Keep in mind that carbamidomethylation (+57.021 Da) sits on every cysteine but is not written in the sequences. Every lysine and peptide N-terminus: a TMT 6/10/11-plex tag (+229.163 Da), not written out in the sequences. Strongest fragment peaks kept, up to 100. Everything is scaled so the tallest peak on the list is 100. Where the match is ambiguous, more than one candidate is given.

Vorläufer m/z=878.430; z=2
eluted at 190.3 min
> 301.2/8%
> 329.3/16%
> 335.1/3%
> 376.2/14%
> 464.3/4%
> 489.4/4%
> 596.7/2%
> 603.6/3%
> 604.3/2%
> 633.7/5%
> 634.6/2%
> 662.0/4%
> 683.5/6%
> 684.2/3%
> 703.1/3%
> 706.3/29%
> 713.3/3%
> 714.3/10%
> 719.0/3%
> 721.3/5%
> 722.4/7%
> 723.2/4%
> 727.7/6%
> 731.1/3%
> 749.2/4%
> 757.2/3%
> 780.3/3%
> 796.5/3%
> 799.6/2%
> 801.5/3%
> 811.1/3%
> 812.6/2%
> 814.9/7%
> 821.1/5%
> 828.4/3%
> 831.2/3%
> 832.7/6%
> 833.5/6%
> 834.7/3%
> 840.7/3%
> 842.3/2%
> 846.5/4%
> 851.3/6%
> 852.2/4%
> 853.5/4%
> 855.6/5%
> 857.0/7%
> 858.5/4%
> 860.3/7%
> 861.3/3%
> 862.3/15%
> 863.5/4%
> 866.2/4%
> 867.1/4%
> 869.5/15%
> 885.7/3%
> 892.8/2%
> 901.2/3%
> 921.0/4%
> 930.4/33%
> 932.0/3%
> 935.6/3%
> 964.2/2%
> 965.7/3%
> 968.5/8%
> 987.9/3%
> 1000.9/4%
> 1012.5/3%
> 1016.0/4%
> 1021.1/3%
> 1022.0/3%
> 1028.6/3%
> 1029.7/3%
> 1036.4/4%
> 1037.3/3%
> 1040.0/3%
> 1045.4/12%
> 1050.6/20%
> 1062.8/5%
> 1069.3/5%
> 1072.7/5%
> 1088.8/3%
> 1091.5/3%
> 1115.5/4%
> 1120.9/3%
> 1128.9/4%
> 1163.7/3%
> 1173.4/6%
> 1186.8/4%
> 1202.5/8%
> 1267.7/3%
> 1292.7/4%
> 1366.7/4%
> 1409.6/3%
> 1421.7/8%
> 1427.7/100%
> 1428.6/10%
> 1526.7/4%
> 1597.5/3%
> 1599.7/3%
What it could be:
1. VPGASFFDIEECR, very high
Modifications: only the fixed ones; Calculated mass: 1754.8501 Da; Explained intensity: 41%; Backbone bonds with an ion: 9 of 12; Order not fixed by the main ion series: P2-A4, C12-R13
Marked peaks: a1 301.2 | b1 329.3 | y2 335.1 | y3 464.3 | y5 706.3 | y12++ 714.3 | precursor-H2O++ 869.5 | b7 935.6 | y7 968.5 | b8 1050.6 | y8 1115.5 | b9 1163.7 | y9 1202.5 | b10 1292.7 | y12-H2O 1409.6 | b11 1421.7 | y12 1427.7 | y12 iso1 1428.6

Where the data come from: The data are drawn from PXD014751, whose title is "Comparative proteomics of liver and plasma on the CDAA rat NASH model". The origin of the sample is Rattus norvegicus. Sample details: strain: Han Wistar (RjHan:WI); time: 12 weeks on diet; diet: CDAA and CSAA animals mixed in one TMT plex. The peptides come from proteins digested with trypsin. MS/MS on Orbitrap Fusion Lumos, fragmentation by CID. Fragment tolerance: 0.5 m/z.